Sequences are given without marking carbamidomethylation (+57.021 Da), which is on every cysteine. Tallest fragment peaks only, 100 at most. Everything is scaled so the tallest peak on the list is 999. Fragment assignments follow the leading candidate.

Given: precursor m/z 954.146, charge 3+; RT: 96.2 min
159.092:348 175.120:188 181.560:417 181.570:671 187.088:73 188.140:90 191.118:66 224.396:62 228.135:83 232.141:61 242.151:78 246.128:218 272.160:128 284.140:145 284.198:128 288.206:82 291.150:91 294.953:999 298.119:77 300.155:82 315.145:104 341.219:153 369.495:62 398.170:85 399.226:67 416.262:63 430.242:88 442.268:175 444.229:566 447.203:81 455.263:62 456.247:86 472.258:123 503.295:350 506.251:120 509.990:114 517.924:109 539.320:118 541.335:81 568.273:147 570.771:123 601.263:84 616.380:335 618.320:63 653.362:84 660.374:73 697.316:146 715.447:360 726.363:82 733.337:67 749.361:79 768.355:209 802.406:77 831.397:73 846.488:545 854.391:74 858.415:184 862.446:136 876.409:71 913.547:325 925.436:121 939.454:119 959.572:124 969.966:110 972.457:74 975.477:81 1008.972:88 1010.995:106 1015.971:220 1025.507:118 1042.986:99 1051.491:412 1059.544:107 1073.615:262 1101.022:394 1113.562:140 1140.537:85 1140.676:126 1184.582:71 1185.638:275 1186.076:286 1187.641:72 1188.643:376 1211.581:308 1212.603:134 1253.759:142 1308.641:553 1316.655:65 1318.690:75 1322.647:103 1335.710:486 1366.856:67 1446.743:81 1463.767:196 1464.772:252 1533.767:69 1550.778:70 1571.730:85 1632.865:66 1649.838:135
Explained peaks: 159.09 [immonium W], 175.12 [y1], 246.13 [a2], 288.21 [y2], 398.17 [internal-PNAD], 416.26 [y3], 442.27 [internal-LSQL], 444.23 [b3], 503.30 [y4], 506.25 [b8++], 568.27 [internal-PNADK[Acetyl]], 570.77 [b9++], 616.38 [y5], 697.32 [internal-PNADK[Acetyl]E], 715.45 [y6], 726.36 [b6], 846.49 [y7], 959.57 [y8], 1073.62 [y9], 1140.54 [b9], 1188.64 [y10], 1211.58 [b10], 1318.69 [y11-NH3], 1335.71 [y11], 1446.74 [y12-NH3], 1463.77 [y12], 1464.77 [y12 13C], 1649.84 [y13]
Possible sequences:
- CIK[Acetyl]PNADK[Acetyl]EAWQFDNLMVLSQLR (high)
PTMs: acetylation on K3 and acetylation on K8 | Elemental formula: C126H198N34O38S2 | Monoisotopic mass: 2859.4048 Da | Share of listed intensity explained: 38% | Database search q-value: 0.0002 | Measured neutral mass: 2859.416 Da

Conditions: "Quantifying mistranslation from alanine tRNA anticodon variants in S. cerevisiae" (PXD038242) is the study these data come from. The sample was sourced from Saccharomyces cerevisiae. Conditions of this sample: material: cells; medium: medium lacking leucine and uracil. The protease used was trypsin. The mass spectrometer used was Orbitrap Eclipse, with HCD as the fragmentation method.